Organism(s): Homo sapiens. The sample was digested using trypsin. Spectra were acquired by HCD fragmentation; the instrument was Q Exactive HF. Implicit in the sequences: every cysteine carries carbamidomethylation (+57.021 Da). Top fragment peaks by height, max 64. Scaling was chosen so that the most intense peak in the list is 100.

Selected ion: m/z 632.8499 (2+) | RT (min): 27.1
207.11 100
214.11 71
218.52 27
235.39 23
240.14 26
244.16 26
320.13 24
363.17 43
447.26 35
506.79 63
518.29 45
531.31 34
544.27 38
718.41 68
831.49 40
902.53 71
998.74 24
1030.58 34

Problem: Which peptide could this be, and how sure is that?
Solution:
* AYQALK[Lactyl]ATQAK (90%)

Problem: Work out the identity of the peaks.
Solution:
447.26 y4+
518.29 y5+
718.41 y6+
831.49 y7+
902.53 y8+
1030.58 y9+
363.17 b3+
506.79 y9-H2O++
207.11 a2+

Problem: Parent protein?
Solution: Ribosomal protein uL30-like (RPL7L1, Q6DKI1), residues 31 to 41.